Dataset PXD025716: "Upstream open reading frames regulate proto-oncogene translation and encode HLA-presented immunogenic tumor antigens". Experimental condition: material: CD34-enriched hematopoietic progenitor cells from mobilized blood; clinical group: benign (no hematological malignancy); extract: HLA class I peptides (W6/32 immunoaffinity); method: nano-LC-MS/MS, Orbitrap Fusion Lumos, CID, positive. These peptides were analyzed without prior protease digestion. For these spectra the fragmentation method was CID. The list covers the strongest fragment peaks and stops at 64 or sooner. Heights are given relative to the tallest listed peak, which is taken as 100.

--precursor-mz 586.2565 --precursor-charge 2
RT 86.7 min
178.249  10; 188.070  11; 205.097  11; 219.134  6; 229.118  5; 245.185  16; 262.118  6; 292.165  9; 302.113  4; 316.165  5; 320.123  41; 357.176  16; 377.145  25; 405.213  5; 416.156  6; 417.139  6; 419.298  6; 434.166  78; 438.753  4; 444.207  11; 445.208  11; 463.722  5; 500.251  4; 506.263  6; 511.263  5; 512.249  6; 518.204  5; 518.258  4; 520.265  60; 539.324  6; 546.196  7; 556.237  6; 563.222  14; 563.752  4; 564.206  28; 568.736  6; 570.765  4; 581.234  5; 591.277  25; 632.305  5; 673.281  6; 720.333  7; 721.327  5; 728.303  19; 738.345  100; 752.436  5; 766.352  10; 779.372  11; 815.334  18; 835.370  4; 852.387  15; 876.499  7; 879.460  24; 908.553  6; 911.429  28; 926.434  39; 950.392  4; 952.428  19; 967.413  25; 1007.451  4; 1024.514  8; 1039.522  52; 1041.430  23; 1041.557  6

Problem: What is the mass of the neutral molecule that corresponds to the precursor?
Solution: Neutral mass = 2 × (m/z − 1.00728) = 1170.498 Da.

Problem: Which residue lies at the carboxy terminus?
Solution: Tryptophan [W].

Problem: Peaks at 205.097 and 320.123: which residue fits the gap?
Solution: The spacing of 115.026 matches aspartate (D), whose residue mass is 115.027.

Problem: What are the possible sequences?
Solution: VEQSFFNDW - 0.99

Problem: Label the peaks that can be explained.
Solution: 205.097 (y1), 229.118 (b2), 262.118 (int. FN), 302.113 (y2-H2O), 320.123 (y2), 357.176 (b3), 377.145 (int. FND), 416.156 (y3-H2O), 417.139 (y3-NH3), 434.166 (y3), 444.207 (b4), 563.222 (y4-H2O), 564.206 (y4-NH3), 581.234 (y4), 591.277 (b5), 720.333 (b6-H2O), 728.303 (y5), 738.345 (b6), 815.334 (y6), 852.387 (b7), 950.392 (b8-NH3), 967.413 (b8)
Likely interfering peptide: KYPENFFLL, 2+, precursor 585.81. Ions: 245.185 (y2), 292.165 (b2), 518.258 (b4), 539.324 (y4), 632.305 (b5), 779.372 (b6), 879.460 (y7), 926.434 (b7), 1039.522 (b8)